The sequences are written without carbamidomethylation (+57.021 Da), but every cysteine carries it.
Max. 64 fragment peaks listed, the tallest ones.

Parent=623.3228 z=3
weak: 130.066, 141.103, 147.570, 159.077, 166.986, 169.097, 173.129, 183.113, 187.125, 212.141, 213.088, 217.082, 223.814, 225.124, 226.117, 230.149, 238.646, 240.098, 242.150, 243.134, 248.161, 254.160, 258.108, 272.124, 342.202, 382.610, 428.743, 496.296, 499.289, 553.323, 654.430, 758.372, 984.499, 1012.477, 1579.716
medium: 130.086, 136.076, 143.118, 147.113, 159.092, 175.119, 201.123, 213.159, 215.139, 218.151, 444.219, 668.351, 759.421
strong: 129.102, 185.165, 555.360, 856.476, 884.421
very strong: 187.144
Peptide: RPWIDSEQPPALTETK
How sure: firm
Elemental formula: C83H130N22O27; Precursor error: -0.5 ppm; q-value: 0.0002; Measured neutral mass: 1866.947 Da; Order taken from the database: R1-P2, W3-I4, S6-E7, P10-E14
Fragment annotation: y1 +K = 147.113 | y2 +T = 248.161 | y7 = 759.421 | y8 +P = 856.476 | y8^2 = 428.743 | b2 +RP = 254.160 | b4 +WI = 553.323 | b5 +D = 668.351 | b7 +SE = 884.421 | b8 +Q = 1012.477 | y1-H2O = 129.102 | y1-NH3 = 130.086 | y2-H2O = 230.149 | imm. W = 159.092

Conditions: Species of origin: Verticillium dahliae JR2. Experimental condition: strain: JR2; material: mycelium; medium: potato dextrose medium; time: 5 days growth; extract: GFP-Trap pull-down eluate. Protein cleavage by trypsin. The mass spectrometer was Q Exactive HF. Where isotope peaks gave a fragment's charge, it was converted to its singly charged m/z.